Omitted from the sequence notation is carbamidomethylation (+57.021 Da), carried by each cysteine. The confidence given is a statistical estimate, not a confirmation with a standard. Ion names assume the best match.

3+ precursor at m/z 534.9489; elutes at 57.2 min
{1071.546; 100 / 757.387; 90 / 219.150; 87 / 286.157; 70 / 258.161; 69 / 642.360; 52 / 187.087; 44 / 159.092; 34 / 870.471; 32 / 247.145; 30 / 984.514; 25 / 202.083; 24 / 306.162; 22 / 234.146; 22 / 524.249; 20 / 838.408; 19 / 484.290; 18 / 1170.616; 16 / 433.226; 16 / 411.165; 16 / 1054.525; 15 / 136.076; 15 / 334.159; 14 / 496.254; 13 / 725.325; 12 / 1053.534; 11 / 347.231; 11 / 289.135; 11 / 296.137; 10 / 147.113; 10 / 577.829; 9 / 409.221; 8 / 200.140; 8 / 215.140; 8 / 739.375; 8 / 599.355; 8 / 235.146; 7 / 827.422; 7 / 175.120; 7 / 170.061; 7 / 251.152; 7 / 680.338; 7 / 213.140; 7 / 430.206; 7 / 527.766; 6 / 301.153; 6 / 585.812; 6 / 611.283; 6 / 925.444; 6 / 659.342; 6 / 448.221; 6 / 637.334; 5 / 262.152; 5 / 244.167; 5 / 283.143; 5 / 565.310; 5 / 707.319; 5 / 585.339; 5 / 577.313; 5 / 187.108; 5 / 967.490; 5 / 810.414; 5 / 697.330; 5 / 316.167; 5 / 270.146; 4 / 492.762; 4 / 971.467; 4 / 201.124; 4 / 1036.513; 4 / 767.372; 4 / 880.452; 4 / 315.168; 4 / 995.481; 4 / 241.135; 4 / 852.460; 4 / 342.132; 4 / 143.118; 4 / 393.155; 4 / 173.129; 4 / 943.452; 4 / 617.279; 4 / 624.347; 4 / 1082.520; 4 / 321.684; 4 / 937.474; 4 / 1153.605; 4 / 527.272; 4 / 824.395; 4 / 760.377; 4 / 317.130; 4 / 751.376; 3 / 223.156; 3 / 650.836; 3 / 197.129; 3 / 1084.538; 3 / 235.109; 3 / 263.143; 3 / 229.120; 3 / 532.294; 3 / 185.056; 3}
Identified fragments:
y10 1071.546
y7 757.387
int(FV-CO) 219.150
b2 286.157
a2 258.161
y6 642.360
imm. W 159.092
y8 870.471
int(FV) 247.145
y9 984.514
int(SN) 202.083
int(WF-CO) 306.162
y2 234.146
y4 484.290
y11 1170.616
b3 433.226
int(DGTH) 411.165
y10-NH3 1054.525
int(WF) 334.159
y10-H2O 1053.534
y3 347.231
int(GTH) 296.137
y1 147.113
int(GTHI) 409.221
y7-H2O 739.375
int(HI) 251.152
y10-NH3++ 527.766
int(VSN) 301.153
y11++ 585.812
y12++ 659.342
int(FVSN) 448.221
int(VSN-H2O) 283.143
y5 585.339
int(VS) 187.108
y9-NH3 967.490
y9++ 492.762
int(IS) 201.124
int(SNI) 315.168
y8-H2O 852.460
int(IS-CO) 173.129
y6-H2O 624.347
y6++ 321.684
y10-H2O++ 527.272
int(HI-CO) 223.156
y12-NH3++ 650.836
int(ID) 229.120
b4 532.294
Possible peptides:
* VWFVSNIDGTHISK - very high
Chemical formula: C74H111N19O21 | Precursor error: +2.9 ppm | Matched intensity: 72% | Bonds covered: 12 of 13 | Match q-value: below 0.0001 | Protein: Glucose-6-phosphate isomerase (GPI, A0A6J2F081) | Protein positions: 181-194 | Species: Zalophus californianus | Order not shown by the fragments: V1-W2

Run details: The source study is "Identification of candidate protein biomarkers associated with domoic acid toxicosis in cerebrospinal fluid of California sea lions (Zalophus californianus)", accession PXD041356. Organism of origin: Zalophus californianus. Proteomics of cerebrospinal fluid from stranded California sea lions to find candidate biomarkers of domoic acid toxicosis. Animals were grouped as acute toxicosis (n=8), chronic toxicosis (n=19) or no toxicosis (n=13), with 40 post-mortem CSF samples analysed label-free. Experimental condition: material: cerebrospinal fluid; setting: stranded animals in rehabilitation, collected post-mortem. Protease: trypsin. Data acquired on Orbitrap Fusion Lumos.